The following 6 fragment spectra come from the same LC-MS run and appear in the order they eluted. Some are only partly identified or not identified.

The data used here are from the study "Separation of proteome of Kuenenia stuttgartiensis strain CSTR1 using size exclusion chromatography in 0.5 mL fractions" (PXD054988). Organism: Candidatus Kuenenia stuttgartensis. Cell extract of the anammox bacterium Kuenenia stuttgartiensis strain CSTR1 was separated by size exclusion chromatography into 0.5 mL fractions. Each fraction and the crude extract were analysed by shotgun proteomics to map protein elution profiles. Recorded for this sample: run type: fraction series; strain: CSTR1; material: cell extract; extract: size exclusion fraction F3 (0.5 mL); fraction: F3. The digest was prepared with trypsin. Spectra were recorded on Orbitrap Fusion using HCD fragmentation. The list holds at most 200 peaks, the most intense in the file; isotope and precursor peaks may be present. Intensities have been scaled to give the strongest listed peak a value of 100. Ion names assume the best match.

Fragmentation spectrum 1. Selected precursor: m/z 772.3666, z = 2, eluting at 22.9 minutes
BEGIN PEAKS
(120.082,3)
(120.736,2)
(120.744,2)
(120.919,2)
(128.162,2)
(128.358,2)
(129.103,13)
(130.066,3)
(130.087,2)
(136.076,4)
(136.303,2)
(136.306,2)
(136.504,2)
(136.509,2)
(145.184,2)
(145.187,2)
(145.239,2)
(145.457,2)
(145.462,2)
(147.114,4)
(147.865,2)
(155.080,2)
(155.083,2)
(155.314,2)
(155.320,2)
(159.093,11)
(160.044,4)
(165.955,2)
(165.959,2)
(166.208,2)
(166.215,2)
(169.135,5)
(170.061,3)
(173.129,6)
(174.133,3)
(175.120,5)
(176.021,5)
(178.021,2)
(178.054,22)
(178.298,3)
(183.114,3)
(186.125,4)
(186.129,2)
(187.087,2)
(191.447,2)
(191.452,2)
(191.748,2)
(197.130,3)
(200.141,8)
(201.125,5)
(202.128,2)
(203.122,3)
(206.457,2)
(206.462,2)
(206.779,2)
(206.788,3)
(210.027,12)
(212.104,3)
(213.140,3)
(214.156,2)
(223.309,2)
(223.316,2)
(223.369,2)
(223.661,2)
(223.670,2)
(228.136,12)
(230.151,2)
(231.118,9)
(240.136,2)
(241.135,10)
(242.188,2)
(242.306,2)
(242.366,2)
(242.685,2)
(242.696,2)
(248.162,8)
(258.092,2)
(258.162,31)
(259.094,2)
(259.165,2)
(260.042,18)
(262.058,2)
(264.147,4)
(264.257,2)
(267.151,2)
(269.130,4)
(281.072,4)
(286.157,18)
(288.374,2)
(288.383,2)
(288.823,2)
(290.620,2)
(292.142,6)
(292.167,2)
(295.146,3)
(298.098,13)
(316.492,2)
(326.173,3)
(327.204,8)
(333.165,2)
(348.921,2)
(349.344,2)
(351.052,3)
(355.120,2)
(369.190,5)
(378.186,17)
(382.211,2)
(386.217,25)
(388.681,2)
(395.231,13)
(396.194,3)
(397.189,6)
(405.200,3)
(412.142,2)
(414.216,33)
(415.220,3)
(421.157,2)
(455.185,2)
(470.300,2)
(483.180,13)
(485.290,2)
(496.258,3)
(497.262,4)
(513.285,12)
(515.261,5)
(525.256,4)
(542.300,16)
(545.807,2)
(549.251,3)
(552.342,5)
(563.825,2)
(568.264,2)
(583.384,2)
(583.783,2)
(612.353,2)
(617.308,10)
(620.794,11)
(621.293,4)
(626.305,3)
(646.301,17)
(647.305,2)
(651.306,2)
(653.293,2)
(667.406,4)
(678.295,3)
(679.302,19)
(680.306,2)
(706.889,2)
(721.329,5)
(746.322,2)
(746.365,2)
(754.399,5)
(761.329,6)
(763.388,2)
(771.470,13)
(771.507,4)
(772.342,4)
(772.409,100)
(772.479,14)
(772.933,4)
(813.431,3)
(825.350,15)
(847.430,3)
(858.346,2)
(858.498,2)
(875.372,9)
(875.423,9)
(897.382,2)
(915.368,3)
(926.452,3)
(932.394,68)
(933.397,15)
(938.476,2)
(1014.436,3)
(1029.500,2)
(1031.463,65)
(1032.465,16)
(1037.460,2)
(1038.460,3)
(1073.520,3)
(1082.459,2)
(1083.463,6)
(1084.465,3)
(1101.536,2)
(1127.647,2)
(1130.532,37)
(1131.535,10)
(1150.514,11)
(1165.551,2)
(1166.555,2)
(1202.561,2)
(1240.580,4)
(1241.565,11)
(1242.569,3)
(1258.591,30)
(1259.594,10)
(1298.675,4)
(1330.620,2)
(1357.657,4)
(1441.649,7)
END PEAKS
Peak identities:
immonium W	159.093
y1	175.120
VQ-CO internal	200.141
PN internal	212.104
VQ internal	228.136
a2	258.162
a2 isotope	259.165
b2	286.157
VQV internal	327.204
y3-NH3	369.190
y3	386.217
b3-NH3	397.189
b3	414.216
b3 isotope	415.220
a4	485.290
b4-NH3	496.258
b4	513.285
y4	515.261
b5	612.353
y11-H2O 2+	620.794
y11-H2O 2+ isotope	621.293
y5	646.301
y5 isotope	647.305
y6	761.329
y7-NH3	858.346
y7	875.372
y8-NH3	915.368
y8	932.394
y8 isotope	933.397
y9-NH3	1014.436
y9	1031.463
y9 isotope	1032.465
y10	1130.532
y10 isotope	1131.535
y11-H2O	1240.580
y11-NH3	1241.565
y11-NH3 isotope	1242.569
y11	1258.591
y11 isotope	1259.594
y12	1357.657
Proposed peptides:
1) WVQVVGNDMEPNR, confident
Theoretical neutral mass: 1542.7249 Da | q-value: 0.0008 | Protein match: S-layer protein (KsCSTR_09970, A0A6G7GLF5) | Residues: 787-799 | Cleavage: one end was not made by the enzyme | Residues whose order the peaks leave open: P11-N12

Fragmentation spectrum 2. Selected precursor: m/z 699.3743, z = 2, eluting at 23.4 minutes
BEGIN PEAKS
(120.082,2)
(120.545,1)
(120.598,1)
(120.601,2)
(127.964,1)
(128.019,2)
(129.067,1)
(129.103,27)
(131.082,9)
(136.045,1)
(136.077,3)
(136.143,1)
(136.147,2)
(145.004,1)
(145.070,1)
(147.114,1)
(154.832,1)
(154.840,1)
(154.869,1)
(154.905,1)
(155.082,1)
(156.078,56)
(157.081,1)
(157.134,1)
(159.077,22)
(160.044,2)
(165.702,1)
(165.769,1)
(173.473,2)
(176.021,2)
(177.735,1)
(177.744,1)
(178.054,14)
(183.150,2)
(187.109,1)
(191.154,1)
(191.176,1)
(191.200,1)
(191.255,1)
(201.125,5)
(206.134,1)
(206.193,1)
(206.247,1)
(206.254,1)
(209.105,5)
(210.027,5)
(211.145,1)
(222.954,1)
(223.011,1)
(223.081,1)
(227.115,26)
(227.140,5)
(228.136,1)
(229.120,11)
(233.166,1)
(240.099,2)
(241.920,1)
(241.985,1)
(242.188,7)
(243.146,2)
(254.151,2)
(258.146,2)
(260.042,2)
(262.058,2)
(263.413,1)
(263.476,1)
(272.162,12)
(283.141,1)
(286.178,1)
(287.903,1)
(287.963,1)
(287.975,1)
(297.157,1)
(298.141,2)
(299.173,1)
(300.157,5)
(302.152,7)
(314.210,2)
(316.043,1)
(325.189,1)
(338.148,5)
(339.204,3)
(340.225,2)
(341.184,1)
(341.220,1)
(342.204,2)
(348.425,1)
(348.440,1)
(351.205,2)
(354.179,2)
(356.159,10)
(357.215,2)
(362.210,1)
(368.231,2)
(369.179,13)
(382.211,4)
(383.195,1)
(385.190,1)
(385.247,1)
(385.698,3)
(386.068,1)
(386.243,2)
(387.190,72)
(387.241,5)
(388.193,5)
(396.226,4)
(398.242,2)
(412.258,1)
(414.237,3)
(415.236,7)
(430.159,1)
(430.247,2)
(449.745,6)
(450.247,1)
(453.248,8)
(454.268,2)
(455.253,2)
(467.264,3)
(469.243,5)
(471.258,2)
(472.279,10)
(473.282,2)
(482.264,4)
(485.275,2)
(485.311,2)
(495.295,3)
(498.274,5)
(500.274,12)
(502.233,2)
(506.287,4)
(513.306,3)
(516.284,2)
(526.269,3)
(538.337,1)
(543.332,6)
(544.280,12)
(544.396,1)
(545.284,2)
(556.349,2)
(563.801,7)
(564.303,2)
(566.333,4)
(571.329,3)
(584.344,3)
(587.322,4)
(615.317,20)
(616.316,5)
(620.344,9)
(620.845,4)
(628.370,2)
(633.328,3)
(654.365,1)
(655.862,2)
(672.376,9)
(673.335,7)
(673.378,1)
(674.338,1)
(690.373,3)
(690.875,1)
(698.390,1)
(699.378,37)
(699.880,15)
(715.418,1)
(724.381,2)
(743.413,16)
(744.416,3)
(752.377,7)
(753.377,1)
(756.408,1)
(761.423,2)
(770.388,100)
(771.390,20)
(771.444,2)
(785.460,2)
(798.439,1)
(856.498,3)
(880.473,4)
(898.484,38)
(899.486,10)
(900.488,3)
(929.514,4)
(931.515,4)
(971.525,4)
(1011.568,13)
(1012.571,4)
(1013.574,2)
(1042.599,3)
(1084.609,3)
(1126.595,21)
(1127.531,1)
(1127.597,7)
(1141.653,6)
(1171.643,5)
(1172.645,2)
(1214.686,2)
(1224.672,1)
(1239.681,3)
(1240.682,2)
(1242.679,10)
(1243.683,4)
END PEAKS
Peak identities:
immonium F	120.082
a2	131.082
PG internal	155.082
y1	156.078
y1 isotope	157.081
b2	159.077
ID-CO internal	201.125
y2-H2O	209.105
y2	227.115
ID internal	229.120
IK internal	242.188
b3-H2O	254.151
b3	272.162
AID internal	300.157
PGF internal	302.152
y3-H2O	338.148
IDI internal	342.204
y3	356.159
DIK internal	357.215
b4-H2O	369.179
y7 2+	385.698
b4	387.190
b4 isotope	388.193
PGFI internal	415.236
KPGF internal	430.247
y8 2+	449.745
y8 2+ isotope	450.247
DIKP internal	454.268
y4	469.243
a5	472.279
a5 isotope	473.282
b5-H2O	482.264
b5	500.274
y9 2+	506.287
PGFIE internal	544.280
PGFIE internal isotope	545.284
y10 2+	563.801
y10 2+ isotope	564.303
PGFIEA internal	615.317
PGFIEA internal isotope	616.316
y11 2+	620.344
y11 2+ isotope	620.845
b6	628.370
y12 2+	655.862
y6	673.335
y6 isotope	674.338
p-H2O 2+	690.373
p-H2O 2+ isotope	690.875
p 2+	699.378
p 2+ isotope	699.880
y7-H2O	752.377
y7-H2O isotope	753.377
y7	770.388
y7 isotope	771.390
y8-H2O	880.473
y8	898.484
y8 isotope	899.486
y8 2nd isotope	900.488
b9	929.514
y9	1011.568
y9 isotope	1012.571
y9 2nd isotope	1013.574
b10	1042.599
y10	1126.595
y10 isotope	1127.597
b11	1171.643
b11 isotope	1172.645
a12	1214.686
b12-H2O	1224.672
y11	1239.681
y11 isotope	1240.682
b12	1242.679
b12 isotope	1243.683
Proposed peptides:
1) SAIDIKPGFIEAH, confident
Theoretical neutral mass: 1396.7351 Da | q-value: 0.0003 | Cleavage: one end was not made by the enzyme | Residues whose order the peaks leave open: G8-F9

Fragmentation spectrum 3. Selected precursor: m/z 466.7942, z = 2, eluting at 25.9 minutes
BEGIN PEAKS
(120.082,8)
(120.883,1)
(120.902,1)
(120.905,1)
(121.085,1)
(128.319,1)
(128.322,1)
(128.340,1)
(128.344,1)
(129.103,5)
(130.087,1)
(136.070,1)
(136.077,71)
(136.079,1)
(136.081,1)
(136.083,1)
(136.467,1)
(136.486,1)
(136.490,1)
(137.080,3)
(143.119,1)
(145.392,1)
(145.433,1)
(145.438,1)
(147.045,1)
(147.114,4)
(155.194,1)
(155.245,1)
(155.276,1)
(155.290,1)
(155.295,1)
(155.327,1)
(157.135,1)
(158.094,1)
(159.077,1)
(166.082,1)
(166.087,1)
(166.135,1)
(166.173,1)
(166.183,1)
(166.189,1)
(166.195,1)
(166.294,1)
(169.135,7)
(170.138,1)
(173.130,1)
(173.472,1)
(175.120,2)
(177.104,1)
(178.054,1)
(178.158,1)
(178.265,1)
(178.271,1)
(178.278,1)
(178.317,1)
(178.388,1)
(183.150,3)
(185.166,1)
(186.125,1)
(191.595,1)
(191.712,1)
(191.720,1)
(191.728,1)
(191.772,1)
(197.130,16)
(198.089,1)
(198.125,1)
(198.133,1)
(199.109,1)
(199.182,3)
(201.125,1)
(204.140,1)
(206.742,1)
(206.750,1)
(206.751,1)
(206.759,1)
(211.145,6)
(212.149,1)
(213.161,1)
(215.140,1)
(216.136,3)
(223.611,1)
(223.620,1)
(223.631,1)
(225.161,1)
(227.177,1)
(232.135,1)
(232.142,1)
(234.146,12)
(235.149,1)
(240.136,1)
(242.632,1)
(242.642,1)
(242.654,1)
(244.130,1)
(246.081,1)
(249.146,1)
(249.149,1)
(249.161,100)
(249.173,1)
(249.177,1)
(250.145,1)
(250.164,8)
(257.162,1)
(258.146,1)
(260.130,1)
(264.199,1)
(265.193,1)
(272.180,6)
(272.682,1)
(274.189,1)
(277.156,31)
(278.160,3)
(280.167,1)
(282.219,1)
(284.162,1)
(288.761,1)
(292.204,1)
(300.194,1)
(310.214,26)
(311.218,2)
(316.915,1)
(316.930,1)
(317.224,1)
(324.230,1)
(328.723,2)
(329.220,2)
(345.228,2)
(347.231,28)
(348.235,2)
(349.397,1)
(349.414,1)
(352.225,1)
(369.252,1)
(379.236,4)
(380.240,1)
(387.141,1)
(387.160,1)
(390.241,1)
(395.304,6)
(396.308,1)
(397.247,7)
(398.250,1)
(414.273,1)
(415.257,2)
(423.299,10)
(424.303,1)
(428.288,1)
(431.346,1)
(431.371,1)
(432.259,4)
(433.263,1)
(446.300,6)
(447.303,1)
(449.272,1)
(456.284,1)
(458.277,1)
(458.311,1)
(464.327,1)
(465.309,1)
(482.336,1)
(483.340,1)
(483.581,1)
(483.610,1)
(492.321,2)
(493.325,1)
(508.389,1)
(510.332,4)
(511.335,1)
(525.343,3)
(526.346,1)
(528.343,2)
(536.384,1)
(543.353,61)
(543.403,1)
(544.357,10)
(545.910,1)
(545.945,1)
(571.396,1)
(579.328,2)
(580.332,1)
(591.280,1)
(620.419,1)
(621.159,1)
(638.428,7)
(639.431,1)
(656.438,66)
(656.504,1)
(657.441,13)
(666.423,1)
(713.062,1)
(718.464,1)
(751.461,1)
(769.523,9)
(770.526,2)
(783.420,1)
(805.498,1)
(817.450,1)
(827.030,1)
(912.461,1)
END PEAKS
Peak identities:
y1-H2O	129.103
y1-NH3	130.087
immonium Y	136.077
y1	147.114
PV-CO internal	169.135
PV-CO internal isotope	170.138
LS-CO internal	173.130
LP-CO internal	183.150
VL-CO internal	185.166
PV internal	197.130
PV internal isotope	198.133
IL-CO internal	199.182
LS internal	201.125
LP internal	211.145
LP internal isotope	212.149
VL internal	213.161
y4-NH3 2+	215.140
y2-H2O	216.136
IL internal	227.177
y2	234.146
y2 isotope	235.149
a2	249.161
y5 2+	272.180
y5 2+ isotope	272.682
b2	277.156
b2 isotope	278.160
VLS internal	300.194
LPV internal	310.214
LPV internal isotope	311.218
ILP internal	324.230
y6 2+	328.723
y3-H2O	329.220
y3	347.231
y3 isotope	348.235
b3	390.241
PVLS internal	397.247
PVLS internal isotope	398.250
ILPV internal	423.299
ILPV internal isotope	424.303
y4-H2O	428.288
y4	446.300
y4 isotope	447.303
y5-H2O	525.343
y5-H2O isotope	526.346
y5	543.353
y5 isotope	544.357
y6-H2O	638.428
y6-H2O isotope	639.431
y6	656.438
y6 isotope	657.441
y7	769.523
y7 isotope	770.526
Proposed peptides:
1) YILPVLSK, confident
Theoretical neutral mass: 931.5743 Da | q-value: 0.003 | Cleavage: one end was not made by the enzyme | Residues whose order the peaks leave open: none

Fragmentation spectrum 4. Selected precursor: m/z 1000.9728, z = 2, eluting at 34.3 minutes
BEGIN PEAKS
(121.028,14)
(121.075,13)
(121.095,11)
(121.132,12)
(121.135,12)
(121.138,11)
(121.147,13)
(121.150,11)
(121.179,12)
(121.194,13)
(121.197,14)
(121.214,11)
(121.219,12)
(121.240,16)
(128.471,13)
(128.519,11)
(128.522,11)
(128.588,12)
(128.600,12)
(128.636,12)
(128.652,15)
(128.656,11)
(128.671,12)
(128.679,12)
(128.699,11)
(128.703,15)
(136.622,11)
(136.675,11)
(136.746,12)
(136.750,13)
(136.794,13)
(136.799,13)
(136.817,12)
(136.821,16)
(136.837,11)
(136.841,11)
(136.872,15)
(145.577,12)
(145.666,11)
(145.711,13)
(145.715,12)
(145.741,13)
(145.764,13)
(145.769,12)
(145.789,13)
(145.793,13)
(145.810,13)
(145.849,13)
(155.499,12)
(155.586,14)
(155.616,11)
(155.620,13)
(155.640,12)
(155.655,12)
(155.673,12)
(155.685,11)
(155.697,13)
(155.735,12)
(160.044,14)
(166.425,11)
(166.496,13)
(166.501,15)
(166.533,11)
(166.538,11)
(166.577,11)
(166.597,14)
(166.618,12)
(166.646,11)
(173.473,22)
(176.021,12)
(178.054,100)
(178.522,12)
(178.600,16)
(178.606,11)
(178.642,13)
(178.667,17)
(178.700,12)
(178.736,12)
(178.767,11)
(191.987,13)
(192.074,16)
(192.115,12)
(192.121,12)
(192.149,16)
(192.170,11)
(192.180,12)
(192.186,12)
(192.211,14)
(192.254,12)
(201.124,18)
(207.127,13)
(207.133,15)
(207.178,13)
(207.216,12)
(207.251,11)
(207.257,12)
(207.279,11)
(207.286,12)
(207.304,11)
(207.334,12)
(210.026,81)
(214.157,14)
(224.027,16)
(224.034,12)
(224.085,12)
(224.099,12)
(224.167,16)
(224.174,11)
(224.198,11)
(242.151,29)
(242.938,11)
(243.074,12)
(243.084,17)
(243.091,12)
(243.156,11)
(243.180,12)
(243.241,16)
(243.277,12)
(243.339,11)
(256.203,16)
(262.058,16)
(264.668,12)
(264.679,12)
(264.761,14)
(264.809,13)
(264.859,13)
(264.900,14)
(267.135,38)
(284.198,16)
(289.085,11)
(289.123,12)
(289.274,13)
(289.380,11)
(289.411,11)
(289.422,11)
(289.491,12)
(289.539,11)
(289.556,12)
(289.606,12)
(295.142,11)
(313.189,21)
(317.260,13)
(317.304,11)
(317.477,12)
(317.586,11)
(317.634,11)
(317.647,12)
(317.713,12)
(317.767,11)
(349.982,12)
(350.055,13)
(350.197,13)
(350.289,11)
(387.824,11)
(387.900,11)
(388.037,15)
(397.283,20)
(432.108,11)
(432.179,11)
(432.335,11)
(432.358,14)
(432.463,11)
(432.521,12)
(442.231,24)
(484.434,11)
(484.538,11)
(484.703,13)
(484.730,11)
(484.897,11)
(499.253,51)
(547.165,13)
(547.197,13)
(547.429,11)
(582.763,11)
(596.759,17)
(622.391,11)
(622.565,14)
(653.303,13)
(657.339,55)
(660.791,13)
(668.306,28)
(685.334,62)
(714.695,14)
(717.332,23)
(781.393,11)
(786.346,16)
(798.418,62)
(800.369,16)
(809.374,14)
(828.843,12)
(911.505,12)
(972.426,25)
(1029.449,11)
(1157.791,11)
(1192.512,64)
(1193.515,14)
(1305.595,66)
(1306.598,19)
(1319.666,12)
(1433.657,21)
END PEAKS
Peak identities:
y2	267.135
b10 2+	596.759
b11 2+	653.303
b12 2+	717.332
b7	786.346
b14-H2O 2+	809.374
b8	972.426
b9	1029.449
b10	1192.512
b10 isotope	1193.515
b11	1305.595
b11 isotope	1306.598
b12	1433.657
Proposed peptides:
1) IGDFDTHWGYIQTTVTF, likely

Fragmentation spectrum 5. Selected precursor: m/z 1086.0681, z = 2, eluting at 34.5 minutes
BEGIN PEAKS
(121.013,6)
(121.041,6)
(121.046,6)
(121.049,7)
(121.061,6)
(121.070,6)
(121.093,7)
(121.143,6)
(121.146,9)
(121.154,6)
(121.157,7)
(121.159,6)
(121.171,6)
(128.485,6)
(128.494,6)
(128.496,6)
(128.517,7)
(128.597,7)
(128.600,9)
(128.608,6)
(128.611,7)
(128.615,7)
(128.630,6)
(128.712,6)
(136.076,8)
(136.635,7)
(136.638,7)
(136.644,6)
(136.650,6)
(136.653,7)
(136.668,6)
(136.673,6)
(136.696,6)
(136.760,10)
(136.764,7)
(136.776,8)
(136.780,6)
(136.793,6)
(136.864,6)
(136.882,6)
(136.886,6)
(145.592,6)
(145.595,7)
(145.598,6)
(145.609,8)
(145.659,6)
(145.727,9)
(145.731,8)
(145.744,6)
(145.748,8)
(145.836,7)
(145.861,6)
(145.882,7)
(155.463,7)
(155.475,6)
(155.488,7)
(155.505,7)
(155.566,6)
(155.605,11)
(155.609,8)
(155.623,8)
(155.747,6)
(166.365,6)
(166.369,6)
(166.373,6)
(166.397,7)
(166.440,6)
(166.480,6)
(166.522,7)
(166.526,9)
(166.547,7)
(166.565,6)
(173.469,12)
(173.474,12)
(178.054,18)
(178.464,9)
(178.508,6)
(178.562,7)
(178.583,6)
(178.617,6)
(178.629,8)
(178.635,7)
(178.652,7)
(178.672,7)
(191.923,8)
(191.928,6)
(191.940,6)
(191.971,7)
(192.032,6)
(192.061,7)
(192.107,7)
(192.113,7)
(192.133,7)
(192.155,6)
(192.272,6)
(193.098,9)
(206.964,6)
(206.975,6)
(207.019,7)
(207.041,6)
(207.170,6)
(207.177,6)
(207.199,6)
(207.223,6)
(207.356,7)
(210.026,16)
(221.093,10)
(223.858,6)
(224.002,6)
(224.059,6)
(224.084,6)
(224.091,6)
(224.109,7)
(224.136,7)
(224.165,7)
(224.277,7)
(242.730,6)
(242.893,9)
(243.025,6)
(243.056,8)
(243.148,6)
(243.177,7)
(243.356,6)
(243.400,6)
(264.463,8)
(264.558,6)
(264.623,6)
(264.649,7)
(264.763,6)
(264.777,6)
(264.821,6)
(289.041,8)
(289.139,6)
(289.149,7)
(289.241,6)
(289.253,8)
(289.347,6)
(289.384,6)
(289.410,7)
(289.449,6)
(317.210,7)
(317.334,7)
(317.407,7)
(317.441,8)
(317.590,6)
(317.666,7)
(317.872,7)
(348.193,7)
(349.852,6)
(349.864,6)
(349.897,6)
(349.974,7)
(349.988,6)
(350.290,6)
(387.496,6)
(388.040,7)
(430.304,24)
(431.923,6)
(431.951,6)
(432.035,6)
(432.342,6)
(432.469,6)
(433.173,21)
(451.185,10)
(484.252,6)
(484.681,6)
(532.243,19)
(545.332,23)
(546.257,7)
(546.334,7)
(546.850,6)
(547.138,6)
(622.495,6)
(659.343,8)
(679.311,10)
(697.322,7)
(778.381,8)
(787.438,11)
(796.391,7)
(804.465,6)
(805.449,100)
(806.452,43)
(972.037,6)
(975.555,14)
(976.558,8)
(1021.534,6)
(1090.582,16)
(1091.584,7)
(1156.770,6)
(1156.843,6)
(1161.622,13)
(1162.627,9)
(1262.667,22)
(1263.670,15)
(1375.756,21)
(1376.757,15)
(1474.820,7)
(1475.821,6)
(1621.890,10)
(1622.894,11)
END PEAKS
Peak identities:
immonium Y	136.076
a2	193.098
b2	221.093
TVF internal	348.193
y4	430.304
b4-H2O	433.173
b4	451.185
b5-H2O	532.243
y5	545.332
PYN(deam)GL internal	546.257
y5 isotope	546.334
PYN(deam)GLI internal	659.343
b6-H2O	679.311
b6	697.322
b7-H2O	778.381
b7	796.391
y7	805.449
y7 isotope	806.452
y9	975.555
y9 isotope	976.558
y10	1090.582
y10 isotope	1091.584
y11	1161.622
y11 isotope	1162.627
y12	1262.667
y12 isotope	1263.670
y13	1375.756
y13 isotope	1376.757
y14	1474.820
y14 isotope	1475.821
y15	1621.890
y15 isotope	1622.894
Proposed peptides:
1) GYETVFVITADGIPYN(deam)GLIK, confident
Theoretical neutral mass: 2170.1198 Da | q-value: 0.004 | Protein match: Hypothetical (Diheme) protein (KsCSTR_07890, Q1PZE6) | Residues: 235-254 | Residues whose order the peaks leave open: G1-Y2, E3-T4, G12-I13, P14-Y15, G17-K20

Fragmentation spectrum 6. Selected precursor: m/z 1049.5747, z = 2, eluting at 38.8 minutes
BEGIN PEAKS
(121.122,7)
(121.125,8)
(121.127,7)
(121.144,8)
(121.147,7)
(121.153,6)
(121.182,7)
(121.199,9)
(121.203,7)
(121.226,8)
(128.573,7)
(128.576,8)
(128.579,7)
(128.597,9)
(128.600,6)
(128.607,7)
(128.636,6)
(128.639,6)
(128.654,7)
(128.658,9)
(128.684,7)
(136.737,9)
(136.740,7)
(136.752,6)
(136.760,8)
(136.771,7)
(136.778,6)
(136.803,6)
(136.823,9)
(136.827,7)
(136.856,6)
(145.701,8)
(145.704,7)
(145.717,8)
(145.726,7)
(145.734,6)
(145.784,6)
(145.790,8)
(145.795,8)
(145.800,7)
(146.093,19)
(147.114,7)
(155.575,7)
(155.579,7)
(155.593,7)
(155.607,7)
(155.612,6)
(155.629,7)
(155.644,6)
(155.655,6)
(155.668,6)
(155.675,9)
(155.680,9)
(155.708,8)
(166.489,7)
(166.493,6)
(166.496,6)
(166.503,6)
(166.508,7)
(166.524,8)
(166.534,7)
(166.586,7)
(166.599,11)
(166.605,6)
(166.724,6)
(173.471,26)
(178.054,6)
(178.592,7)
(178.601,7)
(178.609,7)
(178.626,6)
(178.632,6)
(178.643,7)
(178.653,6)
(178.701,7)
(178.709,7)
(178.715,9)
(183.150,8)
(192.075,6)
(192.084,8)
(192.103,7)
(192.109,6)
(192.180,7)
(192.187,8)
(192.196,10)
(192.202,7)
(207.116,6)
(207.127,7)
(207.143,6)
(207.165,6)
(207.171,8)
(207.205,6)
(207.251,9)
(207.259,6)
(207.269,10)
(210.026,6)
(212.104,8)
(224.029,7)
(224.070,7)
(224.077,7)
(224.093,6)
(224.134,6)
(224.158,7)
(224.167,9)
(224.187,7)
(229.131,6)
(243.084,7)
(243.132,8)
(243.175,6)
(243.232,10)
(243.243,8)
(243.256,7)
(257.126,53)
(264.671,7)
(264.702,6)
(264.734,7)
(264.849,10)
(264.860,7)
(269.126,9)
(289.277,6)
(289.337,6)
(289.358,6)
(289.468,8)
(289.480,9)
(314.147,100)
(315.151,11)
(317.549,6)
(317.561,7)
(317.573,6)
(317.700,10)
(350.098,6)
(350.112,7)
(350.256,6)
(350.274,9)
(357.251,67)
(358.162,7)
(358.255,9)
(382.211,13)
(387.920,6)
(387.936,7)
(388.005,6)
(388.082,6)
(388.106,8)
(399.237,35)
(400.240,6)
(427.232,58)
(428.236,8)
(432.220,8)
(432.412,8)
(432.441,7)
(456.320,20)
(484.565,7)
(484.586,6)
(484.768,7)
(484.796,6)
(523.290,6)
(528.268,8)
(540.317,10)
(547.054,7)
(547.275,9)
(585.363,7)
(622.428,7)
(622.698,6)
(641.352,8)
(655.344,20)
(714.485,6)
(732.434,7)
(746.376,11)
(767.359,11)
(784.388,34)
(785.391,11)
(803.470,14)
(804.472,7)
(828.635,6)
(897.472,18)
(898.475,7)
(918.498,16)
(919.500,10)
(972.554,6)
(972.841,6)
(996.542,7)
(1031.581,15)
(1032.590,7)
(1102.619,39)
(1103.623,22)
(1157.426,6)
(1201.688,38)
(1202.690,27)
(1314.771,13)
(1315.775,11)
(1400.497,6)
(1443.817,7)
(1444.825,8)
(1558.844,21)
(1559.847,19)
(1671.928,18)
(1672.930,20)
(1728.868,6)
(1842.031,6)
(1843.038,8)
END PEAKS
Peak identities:
y1	147.114
a2	229.131
y2-NH3	243.175
b2	257.126
b3	314.147
b3 isotope	315.151
y3	357.251
LDE internal	358.162
y3 isotope	358.255
a4	399.237
a4 isotope	400.240
b4	427.232
b4 isotope	428.236
y4	456.320
b5-NH3	523.290
b5	540.317
y5	585.363
b6	655.344
y6	732.434
b7-NH3	767.359
b7	784.388
b7 isotope	785.391
y7	803.470
y7 isotope	804.472
b8	897.472
b8 isotope	898.475
y8	918.498
y8 isotope	919.500
b9	996.542
y9	1031.581
y9 isotope	1032.590
y10	1102.619
y10 isotope	1103.623
y11	1201.688
y11 isotope	1202.690
y12	1314.771
y12 isotope	1315.775
y13	1443.817
y13 isotope	1444.825
y14	1558.844
y14 isotope	1559.847
y15	1671.928
y15 isotope	1672.930
y17	1842.031
y17 isotope	1843.038
Proposed peptides:
1) (cam)-AQGILDEIVALDAFEVPIK, likely